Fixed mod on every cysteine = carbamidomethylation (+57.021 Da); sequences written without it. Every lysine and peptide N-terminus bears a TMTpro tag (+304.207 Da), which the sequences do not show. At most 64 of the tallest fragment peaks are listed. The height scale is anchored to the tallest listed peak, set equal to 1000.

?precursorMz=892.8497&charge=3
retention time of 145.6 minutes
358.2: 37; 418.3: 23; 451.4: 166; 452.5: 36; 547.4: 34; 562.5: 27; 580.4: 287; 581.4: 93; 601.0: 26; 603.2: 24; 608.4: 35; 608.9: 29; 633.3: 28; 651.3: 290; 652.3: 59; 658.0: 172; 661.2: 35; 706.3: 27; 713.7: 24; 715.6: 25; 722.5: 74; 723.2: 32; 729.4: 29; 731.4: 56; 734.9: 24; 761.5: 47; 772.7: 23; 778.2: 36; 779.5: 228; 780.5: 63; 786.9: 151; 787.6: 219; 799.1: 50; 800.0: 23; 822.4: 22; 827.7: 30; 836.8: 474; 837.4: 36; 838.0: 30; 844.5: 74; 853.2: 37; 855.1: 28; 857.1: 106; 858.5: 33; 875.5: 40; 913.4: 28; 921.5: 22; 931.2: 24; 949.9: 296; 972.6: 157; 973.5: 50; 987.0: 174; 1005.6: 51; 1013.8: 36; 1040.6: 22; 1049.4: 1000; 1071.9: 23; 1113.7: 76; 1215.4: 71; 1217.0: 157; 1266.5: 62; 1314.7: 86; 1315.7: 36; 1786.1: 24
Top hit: LEALLQGGEVEEVILQAEK, 99%
Molecular formula: C107[13C]14H204N24[15N]4O38
Theoretical neutral mass: 2675.5242 Da
Precursor error: +1.1 ppm
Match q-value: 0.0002
Protein match: NADH dehydrogenase [ubiquinone] 1 alpha subcomplex subunit 5 (Ndufa5, Q9CPP6)
Taxon: Mus musculus
Labelled peaks: 451.4 -> y1 +K | 580.4 -> y2 +E | 651.3 -> y3 +A | 779.5 -> y4 +Q | 1005.6 -> y6 +IL | 853.2 -> y13++ | 418.3 -> b1 +L | 547.4 -> b2 +E | 844.5 -> b5 +ALL | 972.6 -> b6 +Q | 1314.7 -> b10 | 658.0 -> b10++ | 786.9 -> b12++ +EE | 836.8 -> b13++ +V | 949.9 -> b15++ +IL | 1013.8 -> b16++ +Q | 1049.4 -> b17++ +A | 1113.7 -> b18++ +E | 633.3 -> y3-H2O | 761.5 -> y4-H2O | 875.5 -> y5-NH3 | 452.5 -> y1 isotope | 581.4 -> y2 isotope | 652.3 -> y3 isotope | 780.5 -> y4 isotope | 1315.7 -> b10 isotope

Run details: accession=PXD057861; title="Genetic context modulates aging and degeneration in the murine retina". Sample source (organism): Mus musculus. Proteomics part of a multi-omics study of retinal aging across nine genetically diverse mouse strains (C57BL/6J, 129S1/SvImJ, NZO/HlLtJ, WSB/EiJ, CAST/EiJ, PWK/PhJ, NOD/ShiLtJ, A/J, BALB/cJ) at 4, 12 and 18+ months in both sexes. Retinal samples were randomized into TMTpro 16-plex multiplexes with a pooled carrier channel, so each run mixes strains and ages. Proteins were digested with trypsin. Instrument used: Orbitrap Eclipse. Fragmentation used: CID. Low-resolution MS/MS; allow 0.5 m/z on fragment masses.